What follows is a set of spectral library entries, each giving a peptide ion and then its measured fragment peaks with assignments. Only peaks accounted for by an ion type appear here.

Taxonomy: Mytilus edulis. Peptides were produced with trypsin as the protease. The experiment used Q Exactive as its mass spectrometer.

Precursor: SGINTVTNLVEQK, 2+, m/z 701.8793
129.10 ... 0.315 "y1-H2O"
130.09 ... 0.122 "y1-NH3"
143.12 ... 0.100 "GI-CO internal"
145.06 ... 0.073 "b2"
147.11 ... 0.215 "y1"
171.11 ... 0.061 "GI internal"
183.11 ... 0.060 "TV-H2O internal"
188.10 ... 0.084 "NT-CO internal"
198.09 ... 0.177 "NT-H2O internal"
200.14 ... 0.072 "IN-CO internal"
201.12 ... 0.084 "TV internal"
216.10 ... 0.463 "NT internal"
228.13 ... 0.253 "IN internal"
240.13 ... 0.134 "b3-H2O"
257.16 ... 0.173 "y2-H2O"
258.14 ... 0.480 "b3"
275.17 ... 0.258 "y2"
285.15 ... 0.066 "GIN internal"
297.15 ... 0.131 "NTV-H2O internal"
315.16 ... 0.086 "NTV internal"
327.20 ... 0.061 "NLV internal"
329.18 ... 0.280 "INT internal"
342.20 ... 0.065 "LVE internal"
372.19 ... 0.120 "b4"
386.20 ... 0.575 "y3-H2O"
404.21 ... 0.360 "y3"
428.25 ... 0.201 "INTV internal"
455.22 ... 0.171 "b5-H2O"
473.23 ... 0.086 "b5"
503.28 ... 0.340 "y4"
554.29 ... 0.097 "b6-H2O"
564.30 ... 0.058 "y10-H2O++"
564.79 ... 0.064 "y10-NH3++"
616.36 ... 0.172 "y5"
730.40 ... 0.224 "y6"
814.43 ... 0.076 "y7-NH3"
831.45 ... 1.000 "y7"
930.52 ... 0.465 "y8"
1031.57 ... 0.334 "y9"
1111.55 ... 0.058 "b11-NH3"
1127.59 ... 0.074 "y10-H2O"
1128.58 ... 0.151 "b11"
1145.61 ... 0.427 "y10"
Reliability: confident, 99%